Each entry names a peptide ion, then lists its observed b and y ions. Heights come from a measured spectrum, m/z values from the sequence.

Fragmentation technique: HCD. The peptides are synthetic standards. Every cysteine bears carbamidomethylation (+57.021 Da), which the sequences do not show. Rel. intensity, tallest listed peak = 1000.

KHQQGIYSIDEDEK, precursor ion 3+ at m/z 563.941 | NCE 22
[1168.537 17] "y10",[1111.515 10] "y9",[1055.563 12] "b9",[998.431 683] "y8",[942.479 89] "b8",[855.447 119] "b7",[835.368 906] "y7",[781.360 35] "y13++"
[772.355 65] "b13++",[748.336 429] "y6",[712.831 44] "y12++",[707.833 343] "b12++",[692.384 511] "b6",[650.320 41] "b11++",[648.801 26] "y11++",[635.252 882] "y5"
[585.799 181] "b10++",[584.772 15] "y10++",[579.300 156] "b5",[556.261 25] "y9++",[528.285 210] "b9++",[522.278 41] "b4",[520.225 139] "y4",[499.719 605] "y8++"
[471.743 521] "b8++",[428.227 754] "b7++",[418.188 143] "y7++",[394.220 53] "b3",[391.182 69] "y3",[374.672 97] "y6++",[346.696 1000] "b6++",[318.130 14] "y5++"
[290.154 77] "b5++",[276.155 342] "y2",[266.161 88] "b2",[261.643 32] "b4++",[147.113 56] "y1"

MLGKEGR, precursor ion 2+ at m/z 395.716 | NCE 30
[659.383 238] "y6",[546.299 1000] "y5",[489.278 97] "y4",[361.183 120] "y3",[330.195 350] "y6++",[273.653 166] "y5++",[245.132 154] "b2",[232.140 157] "y2"
[175.119 697] "y1"

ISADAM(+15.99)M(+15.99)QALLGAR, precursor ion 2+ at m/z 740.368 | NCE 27
[1366.645 52] "y13",[1305.618 12] "b13",[1279.613 93] "y12",[1234.581 11] "b12",[1208.576 154] "y11",[1177.559 70] "b11",[1093.549 186] "y10",[1064.475 121] "b10"
[1022.512 262] "y9",[951.391 96] "b9",[880.354 45] "b8",[875.477 345] "y8",[752.295 41] "b7",[728.441 304] "y7",[683.826 293] "y13++",[640.310 349] "y12++"
[604.792 146] "y11++",[600.383 336] "y6",[547.278 191] "y10++",[529.346 349] "y5",[511.760 173] "y9++",[458.225 67] "b5",[438.242 13] "y8++",[416.262 576] "y4"
[387.187 167] "b4",[303.178 1000] "y3",[272.160 32] "b3",[246.156 113] "y2",[201.123 172] "b2",[175.119 176] "y1"

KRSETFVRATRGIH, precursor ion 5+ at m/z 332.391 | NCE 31
[687.368 40] "y12++",[654.368 90] "y6",[643.852 61] "y11++",[583.331 33] "y5",[579.331 260] "y10++",[528.807 245] "y9++",[501.278 23] "b4",[458.581 26] "y12+++"
[455.272 183] "y8++",[386.556 318] "y10+++",[352.874 312] "y9+++",[327.688 123] "y6++",[326.182 64] "y3",[303.851 93] "y8+++",[292.169 43] "y5++",[270.828 21] "y7+++"
[156.077 1000] "y1"

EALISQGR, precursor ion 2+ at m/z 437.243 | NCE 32
[744.436 27] "y7",[673.399 224] "y6",[560.315 487] "y5",[447.231 1000] "y4",[360.199 80] "y3",[314.171 54] "b3",[280.661 13] "y5++",[232.140 52] "y2"
[224.119 2] "y4++",[201.087 212] "b2",[175.119 45] "y1"

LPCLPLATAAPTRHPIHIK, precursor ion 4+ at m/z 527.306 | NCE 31
[1098.653 34] "y9",[937.518 37] "b9",[866.480 32] "b8",[811.978 286] "y15++",[765.433 225] "b7",[763.452 68] "y14++",[706.910 641] "y13++",[694.396 451] "b6"
[671.391 898] "y12++",[665.044 149] "y18+++",[620.867 930] "y11++",[607.393 66] "y5",[585.349 728] "y10++",[581.312 454] "b5",[549.830 1000] "y9++",[541.654 99] "y15+++"
[501.304 41] "y8++",[484.259 619] "b4",[471.609 85] "y13+++",[447.930 254] "y12+++",[414.247 97] "y11+++",[397.256 223] "y3",[390.568 65] "y10+++",[371.175 405] "b3"
[366.889 143] "y9+++",[304.200 115] "y5++",[260.197 136] "y2",[211.144 129] "b2",[147.113 126] "y1"

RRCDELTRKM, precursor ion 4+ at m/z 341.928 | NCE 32
[648.386 37] "y5",[535.302 133] "y4",[466.224 28] "b7++",[434.254 41] "y3",[415.701 30] "b6++",[405.884 41] "b9+++",[363.186 76] "b8+++",[359.158 228] "b5++"
[294.637 1000] "b4++",[278.153 42] "y2",[237.124 22] "b3++",[157.108 62] "b2++",[150.058 107] "y1"

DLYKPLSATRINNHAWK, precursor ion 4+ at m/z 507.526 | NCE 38
[1297.676 55] "y11",[882.458 60] "y7",[818.458 63] "y14++",[769.374 42] "y6",[754.410 1000] "y13++",[743.904 92] "b13++",[730.413 32] "b6",[705.884 416] "y12++"
[686.883 36] "b12++",[655.331 42] "y5",[649.342 760] "y11++",[617.329 152] "b5",[605.826 122] "y10++",[570.307 61] "y9++",[545.974 44] "y14+++",[541.288 111] "y4"
[503.276 132] "y13+++",[496.272 85] "b13+++",[404.229 432] "y3",[392.182 67] "b3",[333.192 832] "y2",[271.148 90] "y4++",[229.118 384] "b2",[219.115 91] "y5+++"
[147.113 554] "y1"

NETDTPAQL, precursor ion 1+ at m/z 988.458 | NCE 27
[857.364 117] "b8",[745.373 33] "y7",[729.305 70] "b7",[658.268 16] "b6",[644.325 15] "y6",[561.215 196] "b5",[529.298 118] "y5",[460.167 45] "b4"
[428.250 1000] "y4",[345.140 27] "b3",[331.198 21] "y3",[260.160 84] "y2",[244.093 62] "b2"

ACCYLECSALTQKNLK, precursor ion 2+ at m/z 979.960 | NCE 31
[1567.815 67] "y13",[1404.752 239] "y12",[1291.667 470] "y11",[1162.625 564] "y10",[1002.594 326] "y9",[915.562 219] "y8",[844.525 291] "y7",[797.296 65] "b6"
[731.441 473] "y6",[668.253 123] "b5",[630.393 303] "y5",[555.169 265] "b4",[502.335 439] "y4",[392.106 1000] "b3",[374.240 446] "y3",[260.197 204] "y2"
[232.075 753] "b2",[147.113 234] "y1"

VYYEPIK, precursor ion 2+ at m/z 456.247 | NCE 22
[812.419 342] "y6",[765.382 7] "b6",[652.298 4] "b5",[649.356 1000] "y5",[555.245 10] "b4",[486.292 49] "y4",[426.202 12] "b3",[406.713 62] "y6++"
[357.250 155] "y3",[325.181 10] "y5++",[263.139 273] "b2",[147.113 23] "y1"

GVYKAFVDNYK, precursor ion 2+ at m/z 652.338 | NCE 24
[1157.563 114] "b10",[1147.578 171] "y9",[994.499 126] "b9",[984.515 283] "y8",[880.456 203] "b8",[856.420 1000] "y7",[785.383 540] "y6",[765.429 104] "b7"
[666.361 121] "b6",[638.314 180] "y5",[623.827 27] "y10++",[579.285 16] "b10++",[574.293 782] "y9++",[539.246 146] "y4",[519.293 250] "b5",[497.753 14] "b9++"
[492.761 275] "y8++",[448.255 92] "b4",[424.219 268] "y3",[320.160 139] "b3",[310.176 93] "y2",[157.097 69] "b2",[147.113 132] "y1"

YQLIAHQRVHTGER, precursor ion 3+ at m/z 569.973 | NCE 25
[772.924 96] "y13++",[767.400 31] "b13++",[708.895 1000] "y12++",[698.358 35] "y6",[652.353 443] "y11++",[595.810 344] "y10++",[560.292 168] "y9++",[491.762 49] "y8++"
[405.213 83] "b3",[292.129 326] "b2",[181.095 156] "y3++",[175.119 73] "y1"

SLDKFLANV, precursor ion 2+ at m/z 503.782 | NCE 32
[889.478 107] "b8",[806.441 543] "y7",[775.435 479] "b7",[704.398 411] "b6",[591.314 459] "b5",[563.319 93] "y5",[444.245 183] "b4",[316.150 193] "b3"
[303.166 117] "y3",[232.129 424] "y2",[201.123 1000] "b2",[118.086 575] "y1"